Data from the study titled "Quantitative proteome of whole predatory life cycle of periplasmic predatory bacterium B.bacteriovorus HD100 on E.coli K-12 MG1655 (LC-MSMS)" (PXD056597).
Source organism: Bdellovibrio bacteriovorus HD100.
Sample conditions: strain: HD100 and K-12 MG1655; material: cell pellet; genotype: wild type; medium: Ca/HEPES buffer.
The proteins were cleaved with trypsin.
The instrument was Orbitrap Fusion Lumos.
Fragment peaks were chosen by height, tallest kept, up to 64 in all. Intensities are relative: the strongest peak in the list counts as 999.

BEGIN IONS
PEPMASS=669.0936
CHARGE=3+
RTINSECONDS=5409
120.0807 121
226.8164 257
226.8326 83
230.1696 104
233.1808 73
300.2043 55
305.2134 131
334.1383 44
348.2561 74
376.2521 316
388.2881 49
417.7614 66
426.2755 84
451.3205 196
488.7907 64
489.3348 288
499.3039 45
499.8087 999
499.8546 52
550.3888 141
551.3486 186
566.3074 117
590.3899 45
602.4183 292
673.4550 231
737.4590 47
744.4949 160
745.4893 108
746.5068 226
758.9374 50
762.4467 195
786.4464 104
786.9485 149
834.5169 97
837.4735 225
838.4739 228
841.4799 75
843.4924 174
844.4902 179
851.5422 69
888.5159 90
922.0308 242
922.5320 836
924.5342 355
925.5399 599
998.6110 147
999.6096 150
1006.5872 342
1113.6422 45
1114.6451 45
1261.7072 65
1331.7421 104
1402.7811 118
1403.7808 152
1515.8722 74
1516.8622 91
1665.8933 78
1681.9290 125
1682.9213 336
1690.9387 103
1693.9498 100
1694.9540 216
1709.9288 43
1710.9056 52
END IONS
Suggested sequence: [TMTpro]-FVPNITIGIPVVK[TMTpro]
Probability correct: 90%
Not ruled out: none found
Chemical formula: C84[13C]14H163N17[15N]4O22
Calculated monoisotopic mass: 2004.2633 Da
Error: -2.1 ppm
Matched intensity: 11%
Cleavages seen: 5 of 12
Source protein: Ribulose-phosphate 3-epimerase (rpe, Q6MJL8)
Protein positions: 38-50
Organism: Bdellovibrio bacteriovorus
Observed mass: 2004.259 Da
Order not shown by the fragments: F1-V2, P3-N4, I5-I9, P10-V11
What each peak is:
* 746.5068 = y4
* 451.3205 = y1
* 762.4467 = b4
* 551.3486 = b2
* 550.3888 = y2
* 305.2134 = intact tag
* 120.0807 = immonium F
Looks chimeric with: [TMTpro]-ALLAAFDFPFRK[TMTpro] (3+, m/z 668.74): b2 489.3348, b3 602.4183, b4 673.4550, b5 744.4949, y4 851.5422, y5 998.6110, b7 1006.5872, y6 1113.6422, y8 1331.7421, y9 1402.7811, y10 1515.8722